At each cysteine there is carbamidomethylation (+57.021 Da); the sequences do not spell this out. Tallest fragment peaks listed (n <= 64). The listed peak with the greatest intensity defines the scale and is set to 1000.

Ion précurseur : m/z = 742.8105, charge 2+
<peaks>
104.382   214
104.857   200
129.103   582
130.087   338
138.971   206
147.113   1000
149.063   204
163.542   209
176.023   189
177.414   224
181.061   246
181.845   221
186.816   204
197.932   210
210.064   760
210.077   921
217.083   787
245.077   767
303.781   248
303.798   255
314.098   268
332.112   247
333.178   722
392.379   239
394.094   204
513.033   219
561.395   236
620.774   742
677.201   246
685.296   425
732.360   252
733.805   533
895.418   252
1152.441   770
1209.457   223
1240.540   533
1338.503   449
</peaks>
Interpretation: DESEEYRQDGEK
Assignment confidence: almost certain
Theoretical neutral mass: 1483.6063 Da | Intensity explained: 61% | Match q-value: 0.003 | Protein: Uncharacterized protein LOC116297969 isoform X1 (LOC116297969, A0A6P8IAD0) | Protein positions: 92-103 | Precursor neutral mass: 1483.606 Da | Stretches of unproven order: R7-D9
Assigned peaks: [(129.103, "y1-H2O"), (130.087, "y1-NH3"), (147.113, "y1"), (217.083, "a2"), (245.077, "b2"), (314.098, "b3-H2O"), (332.112, "b3"), (333.178, "y3"), (620.774, "y10^2+"), (685.296, "y11^2+"), (732.360, "y6"), (733.805, "prec-H2O^2+"), (895.418, "y7"), (1152.441, "b9"), (1209.457, "b10"), (1240.540, "y10"), (1338.503, "b11")]

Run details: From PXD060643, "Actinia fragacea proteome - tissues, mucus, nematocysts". organism=Actinia fragacea. Digestion protease: trypsin. The spectra come from Q Exactive HF, and fragmentation was by HCD.